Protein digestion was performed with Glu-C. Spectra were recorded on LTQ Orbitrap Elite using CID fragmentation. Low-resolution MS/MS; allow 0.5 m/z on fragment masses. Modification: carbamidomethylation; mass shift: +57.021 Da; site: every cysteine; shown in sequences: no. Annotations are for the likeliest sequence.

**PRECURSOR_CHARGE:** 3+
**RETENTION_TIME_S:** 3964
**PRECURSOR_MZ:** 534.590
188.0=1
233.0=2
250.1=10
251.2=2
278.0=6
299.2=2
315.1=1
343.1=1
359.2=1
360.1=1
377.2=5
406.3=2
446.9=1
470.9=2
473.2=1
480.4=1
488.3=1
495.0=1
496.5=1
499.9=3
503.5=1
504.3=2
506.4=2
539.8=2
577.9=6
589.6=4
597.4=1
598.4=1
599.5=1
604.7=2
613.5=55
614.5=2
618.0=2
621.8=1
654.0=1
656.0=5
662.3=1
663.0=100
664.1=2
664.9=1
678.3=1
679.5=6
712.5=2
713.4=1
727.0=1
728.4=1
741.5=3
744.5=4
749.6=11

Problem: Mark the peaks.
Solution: 712.5: y6; 470.9: y8²⁺ +EV; 577.9: y10²⁺ +DV; 613.5: y11²⁺ +A; 663.0: y12²⁺ +V; 744.5: y13²⁺ +Y; 278.0: b2 +NY; 377.2: b3 +V; 250.1: a2; 713.4: y6 iso1

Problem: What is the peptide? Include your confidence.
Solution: NYVADVEVDGRHVE [99%]

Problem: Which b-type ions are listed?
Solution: b2 and b3.

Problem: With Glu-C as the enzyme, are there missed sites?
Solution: 1, C-terminal to E7.

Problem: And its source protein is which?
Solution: GTP-binding protein rho1 (rho1, Q09914), residues 42 to 55.

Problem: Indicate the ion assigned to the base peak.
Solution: The peak at m/z 663.0 is assigned to y12²⁺, which represents the last 12 residues (VADVEVDGRHVE), charge 2+.